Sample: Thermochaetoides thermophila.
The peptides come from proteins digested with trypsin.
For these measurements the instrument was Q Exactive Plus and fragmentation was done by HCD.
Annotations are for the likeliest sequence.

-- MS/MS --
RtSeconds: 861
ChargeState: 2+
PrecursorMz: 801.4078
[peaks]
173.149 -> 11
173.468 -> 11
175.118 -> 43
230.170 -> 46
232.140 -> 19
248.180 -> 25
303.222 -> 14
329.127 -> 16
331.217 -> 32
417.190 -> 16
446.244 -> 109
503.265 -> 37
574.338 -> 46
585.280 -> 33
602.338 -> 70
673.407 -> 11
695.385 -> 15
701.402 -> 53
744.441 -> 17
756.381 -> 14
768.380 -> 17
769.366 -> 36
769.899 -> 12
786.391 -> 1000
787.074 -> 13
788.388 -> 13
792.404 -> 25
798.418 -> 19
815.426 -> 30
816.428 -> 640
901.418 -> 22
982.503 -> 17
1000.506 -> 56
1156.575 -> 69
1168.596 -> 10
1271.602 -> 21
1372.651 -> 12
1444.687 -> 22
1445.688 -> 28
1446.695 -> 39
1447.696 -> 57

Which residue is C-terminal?
R, arginine.

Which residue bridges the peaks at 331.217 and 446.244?
The two peaks differ by 115.027; this matches aspartate (D), residue mass 115.027.

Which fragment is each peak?
175.118 y1, 786.391 y7, 901.418 y8, 1156.575 y11, 1271.602 y12, 331.217 b1, 446.244 b2, 503.265 b3, 602.338 b4, 701.402 b5, 816.428 b6, 1000.506 b8, 1168.596 b10, 417.190 y3-NH3, 585.280 y5-NH3, 768.380 y7-H2O, 769.366 y7-NH3, 798.418 b6-H2O, 982.503 b8-H2O, 303.222 a1, 574.338 a4, 673.407 a5, 792.404 prec-H2O 2+, 329.127 int PAC(+57.02), 230.170 intact tag

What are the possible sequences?
(+229.16)-TDGVVDPSPAC(+57.02)VR
Chance of being right: 99%
Other contenders: nothing close

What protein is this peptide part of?
amidase (CTHT_0059210, G0SD75, Chaetomium thermophilum), residues 313 to 325.

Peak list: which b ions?
b1, b2, b3, b4, b5, b6, b8 and b10.

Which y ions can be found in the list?
y1, y7, y8, y11 and y12.

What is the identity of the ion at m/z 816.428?
The peak at m/z 816.428 comes from b6, that is, the first 6 residues (TDGVVD), charge 1+.